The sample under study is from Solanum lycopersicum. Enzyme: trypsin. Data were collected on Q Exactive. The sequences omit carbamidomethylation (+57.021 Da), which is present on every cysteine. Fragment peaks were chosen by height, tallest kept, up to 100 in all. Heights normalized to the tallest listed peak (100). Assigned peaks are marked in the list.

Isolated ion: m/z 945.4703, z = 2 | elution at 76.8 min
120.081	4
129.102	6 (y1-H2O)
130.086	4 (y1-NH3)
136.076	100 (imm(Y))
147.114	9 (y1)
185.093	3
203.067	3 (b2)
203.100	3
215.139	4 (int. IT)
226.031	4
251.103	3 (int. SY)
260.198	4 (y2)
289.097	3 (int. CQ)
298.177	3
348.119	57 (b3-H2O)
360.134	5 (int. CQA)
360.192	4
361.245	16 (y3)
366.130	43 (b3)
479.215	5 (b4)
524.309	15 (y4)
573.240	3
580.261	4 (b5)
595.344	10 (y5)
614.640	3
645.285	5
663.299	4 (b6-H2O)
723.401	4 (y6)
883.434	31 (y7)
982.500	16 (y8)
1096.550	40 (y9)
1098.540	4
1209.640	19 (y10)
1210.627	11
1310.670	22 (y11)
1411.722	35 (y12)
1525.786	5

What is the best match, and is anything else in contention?
DSYITTLNVCQAYTLK (very high)

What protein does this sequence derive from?
Phosphoenolpyruvate carboxylase (A0A3Q7J5K6), residues 890 to 905; number of other genes with the same peptide: 2.

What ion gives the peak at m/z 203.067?
At m/z 203.067: b2, corresponding to the first 2 residues (DS), charge 1+.

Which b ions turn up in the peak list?
b2, b3, b4 and b5.

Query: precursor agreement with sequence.
The deviation from the calculated m/z of 945.4693 is +1.0 ppm.